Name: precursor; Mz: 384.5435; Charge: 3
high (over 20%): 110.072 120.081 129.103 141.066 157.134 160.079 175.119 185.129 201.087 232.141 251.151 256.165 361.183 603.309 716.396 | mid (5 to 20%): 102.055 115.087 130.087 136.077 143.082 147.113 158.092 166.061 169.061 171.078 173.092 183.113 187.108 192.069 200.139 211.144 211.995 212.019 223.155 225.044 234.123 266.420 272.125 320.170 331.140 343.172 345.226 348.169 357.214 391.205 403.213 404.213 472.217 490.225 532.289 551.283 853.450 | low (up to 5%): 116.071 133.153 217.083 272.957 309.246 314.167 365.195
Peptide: ANLHLLEEGR
P(correct): 0.99
Mods: none | Formula: C49H82N16O16 | Calculated mass: 1150.6095 Da | Bonds covered: 7 of 9 | Protein match: DNA mismatch repair protein MutS (mutS, P49849) | Residues: 467-476 | Taxon: Bacillus subtilis | Observed mass: 1150.609 Da | Order taken from the database: A1-L3
Ions assigned:
y1 +R: 175.119
y2 +G: 232.141
y3 +E: 361.183
y4 +E: 490.225
y5 +L: 603.309
y6 +L: 716.396
y7 +H: 853.450
y3-H2O: 343.172
y4-H2O: 472.217
b2-NH3: 169.061
b5-NH3: 532.289
a2: 158.092
NLH internal: 365.195
imm(E): 102.055
imm(H): 110.072

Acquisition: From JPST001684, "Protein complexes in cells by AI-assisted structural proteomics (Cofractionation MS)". The biological material was derived from Bacillus subtilis subsp. subtilis str. 168. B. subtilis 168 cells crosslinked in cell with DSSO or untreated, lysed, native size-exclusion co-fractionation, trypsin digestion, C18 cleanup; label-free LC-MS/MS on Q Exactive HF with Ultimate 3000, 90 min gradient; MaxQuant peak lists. The peptides come from proteins digested with trypsin.